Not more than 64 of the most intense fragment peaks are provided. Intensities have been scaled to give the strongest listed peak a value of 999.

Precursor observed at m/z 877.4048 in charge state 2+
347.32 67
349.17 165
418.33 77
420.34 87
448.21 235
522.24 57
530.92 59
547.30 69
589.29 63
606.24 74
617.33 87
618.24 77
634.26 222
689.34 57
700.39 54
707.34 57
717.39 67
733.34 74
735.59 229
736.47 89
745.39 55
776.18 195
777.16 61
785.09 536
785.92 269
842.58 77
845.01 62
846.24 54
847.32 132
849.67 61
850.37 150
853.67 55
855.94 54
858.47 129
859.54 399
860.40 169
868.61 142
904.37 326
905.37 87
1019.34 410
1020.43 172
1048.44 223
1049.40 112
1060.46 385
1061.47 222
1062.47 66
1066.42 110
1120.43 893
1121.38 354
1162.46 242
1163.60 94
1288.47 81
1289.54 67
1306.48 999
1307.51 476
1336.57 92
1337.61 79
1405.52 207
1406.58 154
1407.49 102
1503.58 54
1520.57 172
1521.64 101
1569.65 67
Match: GQYVWTDGNDAEALSK
Estimated confidence: firm, 99%
Chemical formula: C76H112N20O28 | Calculated mass: 1752.7955 Da | Share of listed intensity explained: 63% | Bond coverage: 12 of 15 | Order not shown by the fragments: G1-Q2, D10-A11, S15-K16
Assigned peaks:
1306.48 → y12
1120.43 → y11
785.09 → y14^2
1307.51 → y12 isotope
1019.34 → y10
1121.38 → y11 isotope
904.37 → y9
448.21 → b4
634.26 → b5
1405.52 → y13
1020.43 → y10 isotope
1520.57 → b14
349.17 → b3
1406.58 → y13 isotope
850.37 → b7
868.61 → precursor-18^2
847.32 → y8
1521.64 → b14 isotope
1336.57 → b12
420.34 → a4
617.33 → b5-17
905.37 → y9 isotope
1288.47 → y12-18
1337.61 → b12 isotope
418.33 → y4
606.24 → a5
733.34 → y7
547.30 → y5
347.32 → y3
717.39 → b6-18
707.34 → a6
1503.58 → b14-17

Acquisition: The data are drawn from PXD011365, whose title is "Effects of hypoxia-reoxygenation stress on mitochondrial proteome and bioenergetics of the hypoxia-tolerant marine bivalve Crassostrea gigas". The biological material was derived from Magallana gigas. The sample: material: gill mitochondria; extract: phosphoprotein-enriched mitochondrial proteins. Digestion was done with trypsin. Fragment masses are of low resolution, good to about 0.5 m/z.